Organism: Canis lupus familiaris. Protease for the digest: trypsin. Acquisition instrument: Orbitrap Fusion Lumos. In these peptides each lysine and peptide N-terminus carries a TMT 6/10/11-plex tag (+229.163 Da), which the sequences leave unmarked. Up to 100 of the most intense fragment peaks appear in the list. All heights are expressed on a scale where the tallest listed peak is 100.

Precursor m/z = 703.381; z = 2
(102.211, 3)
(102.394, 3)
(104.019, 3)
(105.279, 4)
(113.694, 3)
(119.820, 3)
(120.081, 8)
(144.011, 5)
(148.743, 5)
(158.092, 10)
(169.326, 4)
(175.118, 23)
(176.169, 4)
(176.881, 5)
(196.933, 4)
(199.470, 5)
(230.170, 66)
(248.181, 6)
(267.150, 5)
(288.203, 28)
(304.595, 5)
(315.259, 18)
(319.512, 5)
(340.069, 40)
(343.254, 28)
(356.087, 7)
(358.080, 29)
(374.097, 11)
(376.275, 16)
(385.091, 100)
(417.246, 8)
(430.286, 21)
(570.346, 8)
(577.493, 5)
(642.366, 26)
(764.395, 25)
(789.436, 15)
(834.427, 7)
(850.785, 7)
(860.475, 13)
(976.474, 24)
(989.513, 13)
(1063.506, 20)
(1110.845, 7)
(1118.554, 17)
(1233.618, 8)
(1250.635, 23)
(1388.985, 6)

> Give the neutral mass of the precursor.
Result 1404.747 Da; calc: (m/z − 1.00728) × 2.

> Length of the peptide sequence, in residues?
It has 10 residues.

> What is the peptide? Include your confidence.
- LSPDFAEELR	0.99

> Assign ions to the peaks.
120.081 imm F, 158.092 y1-NH3, 175.118 y1, 230.170 tag ion, 288.203 y2, 315.259 a1, 343.254 b1, 417.246 y3, 430.286 b2, 642.366 b4, 764.395 y6, 789.436 b5, 860.475 b6, 976.474 y8, 989.513 b7, 1063.506 y9, 1118.554 b8

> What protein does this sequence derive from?
Protein scribble homolog (A0A8C0PBF9), residues 1528 to 1537 (other genes whose proteins hold it: 1).

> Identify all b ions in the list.
b1, b2, b4, b5, b6, b7 and b8.

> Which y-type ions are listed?
y1, y2, y3, y6, y8 and y9.